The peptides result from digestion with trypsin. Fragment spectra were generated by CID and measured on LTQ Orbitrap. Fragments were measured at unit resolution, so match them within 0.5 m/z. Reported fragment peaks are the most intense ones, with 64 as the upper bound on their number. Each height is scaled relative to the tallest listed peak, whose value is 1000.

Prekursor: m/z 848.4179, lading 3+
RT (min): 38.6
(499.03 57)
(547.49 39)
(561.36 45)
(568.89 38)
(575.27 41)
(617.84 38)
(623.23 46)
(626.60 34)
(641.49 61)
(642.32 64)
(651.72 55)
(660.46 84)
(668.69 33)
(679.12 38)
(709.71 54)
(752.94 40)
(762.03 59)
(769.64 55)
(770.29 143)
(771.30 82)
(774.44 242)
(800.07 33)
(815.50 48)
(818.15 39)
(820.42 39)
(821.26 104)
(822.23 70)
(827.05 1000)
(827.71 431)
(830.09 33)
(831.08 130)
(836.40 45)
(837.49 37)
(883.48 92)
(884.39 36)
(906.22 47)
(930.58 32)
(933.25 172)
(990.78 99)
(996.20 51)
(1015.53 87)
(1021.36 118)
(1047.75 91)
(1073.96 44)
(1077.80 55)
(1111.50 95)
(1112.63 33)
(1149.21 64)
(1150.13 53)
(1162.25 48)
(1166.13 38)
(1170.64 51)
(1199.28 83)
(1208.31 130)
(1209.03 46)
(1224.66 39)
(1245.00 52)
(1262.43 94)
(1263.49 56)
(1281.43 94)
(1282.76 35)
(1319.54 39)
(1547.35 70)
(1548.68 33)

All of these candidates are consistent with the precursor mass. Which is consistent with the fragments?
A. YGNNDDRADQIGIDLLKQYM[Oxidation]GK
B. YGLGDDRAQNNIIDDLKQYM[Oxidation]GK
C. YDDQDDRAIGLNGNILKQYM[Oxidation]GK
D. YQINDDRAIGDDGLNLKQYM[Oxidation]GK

Pick A, YGNNDDRADQIGIDLLKQYM[Oxidation]GK.

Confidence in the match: very strong, 99%
Assignments: y5 (642.32); y6 (770.29); y7 (883.48); y9 (1111.50); y10 (1224.66); y11 (1281.43); y11^2 (641.49); y13^2 (762.03); y16^2 (933.25); y17^2 (990.78); y18^2 (1047.75); b6 (679.12); b8 (906.22); b9 (1021.36); b10^2 (575.27); b11 (1262.43); b12 (1319.54); b12^2 (660.46); b14^2 (774.44); b15^2 (831.08); b18^2 (1015.53); b20^2 (1170.64); b21^2 (1199.28); y6 M+1 (771.30); y7 M+1 (884.39); y9 M+1 (1112.63); b11 M+1 (1263.49)